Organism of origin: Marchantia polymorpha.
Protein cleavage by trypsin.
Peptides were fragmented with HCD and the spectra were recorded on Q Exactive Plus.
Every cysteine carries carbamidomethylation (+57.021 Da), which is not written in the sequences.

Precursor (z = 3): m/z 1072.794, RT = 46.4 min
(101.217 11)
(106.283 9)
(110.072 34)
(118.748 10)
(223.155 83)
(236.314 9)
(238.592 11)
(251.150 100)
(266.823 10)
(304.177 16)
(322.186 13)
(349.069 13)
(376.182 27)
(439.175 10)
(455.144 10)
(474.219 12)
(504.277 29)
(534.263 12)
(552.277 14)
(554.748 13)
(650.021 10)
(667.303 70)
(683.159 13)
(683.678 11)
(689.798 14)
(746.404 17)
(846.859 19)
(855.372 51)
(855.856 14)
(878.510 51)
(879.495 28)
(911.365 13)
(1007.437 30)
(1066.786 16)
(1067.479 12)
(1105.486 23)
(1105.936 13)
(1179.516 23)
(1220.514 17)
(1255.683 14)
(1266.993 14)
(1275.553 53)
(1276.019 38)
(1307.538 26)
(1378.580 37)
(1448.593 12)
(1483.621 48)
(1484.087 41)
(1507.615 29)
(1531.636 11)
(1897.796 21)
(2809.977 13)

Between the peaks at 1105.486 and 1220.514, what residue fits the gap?
With a residue mass of 115.027, aspartate (D) matches the gap of 115.028.

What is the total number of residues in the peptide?
Peptide length = 29 residues.

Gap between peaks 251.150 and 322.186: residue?
Gap: 71.036 | Match: alanine (A) | Residue mass: 71.037

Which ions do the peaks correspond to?
376.182 (y3); 504.277 (y4); 746.404 (y6); 1105.486 (y9); 1220.514 (y10); 1307.538 (y11); 1378.580 (y12); 689.798 (y12(2+)); 1507.615 (y13); 846.859 (y15(2+)); 1483.621 (y27(2+)); 251.150 (b2); 322.186 (b3); 552.277 (b5); 667.303 (b6); 1007.437 (b9); 554.748 (b10(2+)); 1179.516 (b11); 855.372 (b16(2+)); 1531.636 (y28-17(2+)); 304.177 (b3-18); 534.263 (b5-18); 911.365 (b17-17(2+)); 223.155 (a2); 1066.786 (p-18(3+)); 110.072 (imm H)

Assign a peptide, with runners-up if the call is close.
HIATEDPNETADTENAEASDDEDEIKNDK
Confidence: 99%
Lower-ranked matches: none in contention

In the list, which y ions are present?
y3, y4, y6, y9, y10, y11, y12, y13, y15 and y27.

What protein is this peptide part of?
Endoplasmin homolog (AXG93_4324s1130, A0A176VZX9), residues 484 to 512.

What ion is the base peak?
That's b2 at m/z 251.150, in other words the first 2 residues (HI), charge 1+.